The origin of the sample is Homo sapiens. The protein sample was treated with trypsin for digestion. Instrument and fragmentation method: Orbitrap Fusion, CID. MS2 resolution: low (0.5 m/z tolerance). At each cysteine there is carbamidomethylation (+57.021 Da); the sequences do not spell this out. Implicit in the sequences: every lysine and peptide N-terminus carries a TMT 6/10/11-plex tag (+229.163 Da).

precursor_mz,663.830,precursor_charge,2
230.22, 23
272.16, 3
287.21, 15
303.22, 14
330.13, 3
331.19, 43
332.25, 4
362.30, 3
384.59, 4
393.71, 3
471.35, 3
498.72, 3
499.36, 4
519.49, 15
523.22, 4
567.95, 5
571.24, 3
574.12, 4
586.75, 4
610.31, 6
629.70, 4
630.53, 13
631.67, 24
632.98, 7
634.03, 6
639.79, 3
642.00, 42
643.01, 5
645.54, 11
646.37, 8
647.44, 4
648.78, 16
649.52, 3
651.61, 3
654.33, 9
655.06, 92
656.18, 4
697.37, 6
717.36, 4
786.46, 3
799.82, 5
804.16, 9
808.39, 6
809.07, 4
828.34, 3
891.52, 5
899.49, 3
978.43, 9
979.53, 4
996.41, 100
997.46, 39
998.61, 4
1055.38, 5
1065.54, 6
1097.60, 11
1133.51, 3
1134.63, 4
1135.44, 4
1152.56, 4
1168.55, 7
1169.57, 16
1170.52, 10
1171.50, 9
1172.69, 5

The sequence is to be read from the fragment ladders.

The neutral mass of the precursor (m/z 663.830, 2+) is 1325.645 Da.

From the C-terminus, the y series, with water plus one proton (19.018) as its origin:
y(n) 523.22: +504.20 = a mass that would fit F + K(+229.16), or K(+229.16) + M(+15.99)
y(n) 610.31: +87.09 = S
y(n) 697.37: +87.06 = S
y(n) 828.34: +130.97 = M
y(n) 899.49: +71.15 = A
y(n) 996.41: +96.92 = P
Remaining mass between the last y ion and MH+: 330.24 = T with the terminal +229.16

The b ladder begins at 1.007 (a proton) and is read from the N-terminus:
b1 331.19: +330.18 = T with the terminal +229.16
b3 499.36: +168.17 = a mass that would fit A + P
b4 630.53: +131.17 = M
b5 717.36: +86.83 = S
b6 804.16: +86.80 = S
b7 891.52: +87.36 = S
b8 978.43: +86.91 = S
b9 1065.54: +87.11 = S
b10 1152.56: +87.02 = S
From the final b ion to the full peptide (MH+, water subtracted): 156.08 = R

TPAMSSSSSSR, calculated mass 1325.645 Da, is the peptide that was matched.

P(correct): 0.99
Ions assigned:
996.41,y10
655.06,precursor-H2O++
331.19,b1
997.46,y10 isotope
303.22,a1
630.53,b4
804.16,b6
978.43,b8
1065.54,b9
610.31,y6
697.37,y7
891.52,b7
499.36,b3
1152.56,b10
717.36,b5
1134.63,b10-H2O
1135.44,b10-H2O isotope
523.22,y5
471.35,a3
498.72,y10++
899.49,y9
828.34,y8
786.46,b6-H2O